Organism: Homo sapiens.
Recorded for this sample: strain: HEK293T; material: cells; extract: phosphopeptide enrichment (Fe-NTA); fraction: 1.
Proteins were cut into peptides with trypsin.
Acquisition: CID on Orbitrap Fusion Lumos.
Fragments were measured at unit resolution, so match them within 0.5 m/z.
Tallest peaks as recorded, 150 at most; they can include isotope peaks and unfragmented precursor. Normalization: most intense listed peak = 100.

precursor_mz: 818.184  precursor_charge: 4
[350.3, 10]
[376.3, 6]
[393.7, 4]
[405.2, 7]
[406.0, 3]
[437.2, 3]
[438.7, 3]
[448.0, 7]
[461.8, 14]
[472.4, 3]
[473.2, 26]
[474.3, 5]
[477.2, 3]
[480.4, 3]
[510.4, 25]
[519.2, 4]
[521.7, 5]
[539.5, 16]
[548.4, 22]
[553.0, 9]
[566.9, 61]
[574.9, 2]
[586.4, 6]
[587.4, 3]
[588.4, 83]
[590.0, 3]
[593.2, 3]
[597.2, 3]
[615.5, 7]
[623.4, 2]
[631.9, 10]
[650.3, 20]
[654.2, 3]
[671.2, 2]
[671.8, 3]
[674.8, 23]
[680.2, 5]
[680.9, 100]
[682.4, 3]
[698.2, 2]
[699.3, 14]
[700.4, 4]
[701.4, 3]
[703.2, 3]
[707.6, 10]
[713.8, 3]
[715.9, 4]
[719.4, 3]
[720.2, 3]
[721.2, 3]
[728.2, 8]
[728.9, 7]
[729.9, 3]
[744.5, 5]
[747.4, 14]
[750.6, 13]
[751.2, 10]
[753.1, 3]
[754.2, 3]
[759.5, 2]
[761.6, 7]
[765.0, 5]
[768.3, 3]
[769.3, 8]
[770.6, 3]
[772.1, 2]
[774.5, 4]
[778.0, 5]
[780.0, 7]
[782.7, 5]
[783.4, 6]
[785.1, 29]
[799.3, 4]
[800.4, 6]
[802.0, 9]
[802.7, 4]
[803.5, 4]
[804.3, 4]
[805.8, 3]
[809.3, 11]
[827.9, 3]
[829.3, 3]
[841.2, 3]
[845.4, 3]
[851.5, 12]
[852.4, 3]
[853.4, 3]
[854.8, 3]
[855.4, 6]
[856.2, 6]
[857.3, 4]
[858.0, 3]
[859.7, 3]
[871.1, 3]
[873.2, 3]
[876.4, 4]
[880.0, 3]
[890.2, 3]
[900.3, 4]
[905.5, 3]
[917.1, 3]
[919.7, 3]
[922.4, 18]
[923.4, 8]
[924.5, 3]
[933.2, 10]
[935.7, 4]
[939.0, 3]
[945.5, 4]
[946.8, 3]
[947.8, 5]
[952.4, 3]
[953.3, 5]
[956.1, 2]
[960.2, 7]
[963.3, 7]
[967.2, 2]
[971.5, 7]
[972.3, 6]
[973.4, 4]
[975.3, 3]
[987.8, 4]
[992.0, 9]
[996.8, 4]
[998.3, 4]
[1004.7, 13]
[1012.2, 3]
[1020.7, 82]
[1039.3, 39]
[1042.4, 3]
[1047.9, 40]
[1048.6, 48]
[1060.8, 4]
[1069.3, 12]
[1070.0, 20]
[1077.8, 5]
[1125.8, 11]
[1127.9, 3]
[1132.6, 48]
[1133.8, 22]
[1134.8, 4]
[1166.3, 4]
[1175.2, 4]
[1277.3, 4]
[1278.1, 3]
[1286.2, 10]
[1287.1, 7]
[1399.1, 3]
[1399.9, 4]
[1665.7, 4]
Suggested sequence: (+229.16)-HLLTDLPLPPELPGGDLSPPDS(+79.97)PEPK(+229.16)
Chance of being right: 50%
Lower-ranked matches: (+229.16)-HLLTDLPLPPELPGGDLS(+79.97)PPDSPEPK(+229.16) 50%
Protein match: Cyclin-dependent kinase 12 (CDK12, Q9NYV4) | Taxon: Homo sapiens
Labelled peaks, assuming the first: y8++ 588.4; y17++ or y18-H3PO4++ 1020.7; b8++ 566.9; b8 1132.6; b18++ 1047.9; b18-H2O++ 1039.3; b12++ 785.1; y2 473.2; b7++ 510.4; b8 13C 1133.8; y18++ 1070.0; b6 922.4; y8-H3PO4++ or y7++ 539.5; b6++ 461.8; y4 699.3; b17++ 1004.7; y14++ 851.5; y19++ or y20-H3PO4++ 1125.8; b5 809.3; y9++ 631.9; y4++ 350.3; b22++ 1286.2; b6 13C 923.4; y1 376.3; y2 13C 474.3; y4 13C 700.4; y5-H3PO4 768.3; b3 593.2